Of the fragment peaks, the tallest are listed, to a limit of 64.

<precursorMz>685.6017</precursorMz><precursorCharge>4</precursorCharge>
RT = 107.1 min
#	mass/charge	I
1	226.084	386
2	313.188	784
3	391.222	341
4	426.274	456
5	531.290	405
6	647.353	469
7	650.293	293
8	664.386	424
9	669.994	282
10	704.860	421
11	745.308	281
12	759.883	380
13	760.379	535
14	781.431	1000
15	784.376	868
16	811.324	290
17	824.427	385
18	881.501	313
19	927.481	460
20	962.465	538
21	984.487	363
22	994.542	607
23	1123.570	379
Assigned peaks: b3 (313.19), y6^2+ (391.22), b4 (426.27), y4 (531.29), y11^2+ (647.35), y12^2+ (704.86), y13-18^2+ (759.88), y13-17^2+ (760.38), y6 (781.43), b8 (962.47), y8 (994.54), y9 (1123.57)
Potential peptides:
1) AIQIMYQNLQQDGLENVHLEQVR, probability 90%
Modifications: none
Molecular formula: C118H191N35O38S
Precursor mass error: -1.2 ppm
Species: Mus musculus
Measured neutral mass: 2738.378 Da
Order not shown by the fragments: A1-Q3, M5-N8, L9-Q11, G13-L14, N16-V17, H18-L19, E20-R23

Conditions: Species of origin: Mus musculus. Cleaved with trypsin. Precursors were fragmented using HCD; instrument: Orbitrap Exploris 480.